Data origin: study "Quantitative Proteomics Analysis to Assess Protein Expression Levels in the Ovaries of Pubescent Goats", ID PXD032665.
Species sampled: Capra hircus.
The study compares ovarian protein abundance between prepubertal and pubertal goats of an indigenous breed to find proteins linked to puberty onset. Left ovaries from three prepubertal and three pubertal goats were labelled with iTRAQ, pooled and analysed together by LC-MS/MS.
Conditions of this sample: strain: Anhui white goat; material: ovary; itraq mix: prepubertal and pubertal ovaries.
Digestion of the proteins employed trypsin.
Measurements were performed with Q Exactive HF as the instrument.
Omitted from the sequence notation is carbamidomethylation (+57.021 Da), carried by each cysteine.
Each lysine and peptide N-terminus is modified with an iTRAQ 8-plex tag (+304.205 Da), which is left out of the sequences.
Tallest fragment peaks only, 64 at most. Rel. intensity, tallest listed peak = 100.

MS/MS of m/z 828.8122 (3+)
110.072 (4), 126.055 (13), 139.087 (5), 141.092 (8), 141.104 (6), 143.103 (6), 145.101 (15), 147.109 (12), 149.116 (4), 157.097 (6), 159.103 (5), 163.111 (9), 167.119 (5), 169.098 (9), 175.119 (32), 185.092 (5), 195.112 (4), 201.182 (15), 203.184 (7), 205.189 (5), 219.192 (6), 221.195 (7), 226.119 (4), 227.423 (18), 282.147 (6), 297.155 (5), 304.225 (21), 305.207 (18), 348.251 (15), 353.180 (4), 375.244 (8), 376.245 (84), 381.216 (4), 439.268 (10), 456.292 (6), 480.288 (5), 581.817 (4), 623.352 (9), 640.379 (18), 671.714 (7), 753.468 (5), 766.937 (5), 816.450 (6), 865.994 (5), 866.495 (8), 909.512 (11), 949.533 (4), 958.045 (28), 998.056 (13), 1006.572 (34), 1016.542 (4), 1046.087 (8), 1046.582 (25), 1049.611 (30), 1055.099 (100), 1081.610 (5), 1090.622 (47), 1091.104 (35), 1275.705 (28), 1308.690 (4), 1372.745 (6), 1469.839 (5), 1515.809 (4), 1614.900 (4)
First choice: APPPSVVTRPEPQALPSPAIR 99%
Chemical formula: C105[13C]7H186N31[15N]O31 | Precursor mass error: -0.8 ppm | Intensity explained: 70% | Backbone bonds with an ion: 13 of 20 | From protein: RNA helicase (DDX17, A0A452FIP5) | Residues: 48-68 | Protein's organism: Capra hircus | Neutral mass: 2483.415 Da
Assigned peaks: y20^2+ (1055.099), b1 (376.245), b19-NH3^2+ (1090.622), y19^2+ (1006.572), y1 (175.119), y10 (1049.611), y18^2+ (958.045), y12 (1275.705), y20-NH3^2+ (1046.582), y6 (640.379), a1 (348.251), y19-NH3^2+ (998.056), y17^2+ (909.512), y4-NH3 (439.268), internal PA (169.098), y6-NH3 (623.352), y20-H2O^2+ (1046.087), b14^2+ (866.495), y15^2+ (816.450), internal PA-CO (141.104), internal PS-CO (157.097), y4 (456.292), internal PPS (282.147), internal PP-CO (167.119), b12^2+ (766.937), internal PQA (297.155), y16^2+ (865.994), internal PS (185.092), y7 (753.468), y14-NH3 (1515.809), internal PP (195.112), internal PSPA (353.180), internal PPSV (381.216), y15-NH3 (1614.900), internal PQ (226.119), y18-NH3^2+ (949.533)